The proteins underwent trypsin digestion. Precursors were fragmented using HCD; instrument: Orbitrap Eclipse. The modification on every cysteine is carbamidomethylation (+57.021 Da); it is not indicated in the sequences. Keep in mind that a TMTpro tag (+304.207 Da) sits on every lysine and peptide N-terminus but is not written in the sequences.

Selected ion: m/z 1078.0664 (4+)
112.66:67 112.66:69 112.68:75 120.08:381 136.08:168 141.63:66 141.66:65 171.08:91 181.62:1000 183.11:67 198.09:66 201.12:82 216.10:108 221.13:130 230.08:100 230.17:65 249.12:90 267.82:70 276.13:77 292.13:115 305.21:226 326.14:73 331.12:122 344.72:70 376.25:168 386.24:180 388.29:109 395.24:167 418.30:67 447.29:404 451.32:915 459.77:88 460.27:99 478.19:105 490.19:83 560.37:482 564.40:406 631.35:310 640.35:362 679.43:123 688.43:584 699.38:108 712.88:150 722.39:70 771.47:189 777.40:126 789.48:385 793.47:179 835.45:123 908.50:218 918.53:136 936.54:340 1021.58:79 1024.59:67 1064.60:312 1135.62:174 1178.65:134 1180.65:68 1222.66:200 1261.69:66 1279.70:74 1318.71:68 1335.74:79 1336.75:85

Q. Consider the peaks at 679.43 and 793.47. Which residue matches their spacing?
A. Here the gap is 114.04, a match for asparagine (N) with its residue mass of 114.04.

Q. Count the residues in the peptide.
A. Its length is 34 residues.

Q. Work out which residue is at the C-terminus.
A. K (lysine).

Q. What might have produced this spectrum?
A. AAIQTFQNTYQVLAVTFNDTSDQIISGGIDNDIK (99%)

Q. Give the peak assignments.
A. 451.32 y1, 688.43 b4, 560.37 b3, 564.40 y2, 447.29 b2, 789.48 b5, 120.08 imm. F, 936.54 b6, 1064.60 b7, 305.21 intact tag, 908.50 y5, 1222.66 y9, 771.47 b5-H2O, 793.47 y4, 1135.62 y8, 376.25 b1, 136.08 imm. Y, 918.53 b6-H2O, 1178.65 b8, 221.13 internal TF-CO, 679.43 y3, 331.12 internal NDT, 292.13 internal YQ, 216.10 internal NT, 478.19 internal TFND, 230.08 internal ND, 249.12 internal TF, 1336.75 y10 13C, 201.12 internal VT, 1021.58 y6, 1335.74 y10, 276.13 internal FQ, 1279.70 b9, 1318.71 y10-NH3, 183.11 internal VT-H2O, 198.09 internal NT-H2O, 1261.69 b9-H2O

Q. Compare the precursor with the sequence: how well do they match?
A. Compared with the calculated m/z (1078.0675), the error amounts to -1.1 ppm.

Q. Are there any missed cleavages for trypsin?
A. No.

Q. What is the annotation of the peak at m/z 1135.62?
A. The peak at m/z 1135.62 is y8: the last 8 residues (GGIDNDIK), charge 1+.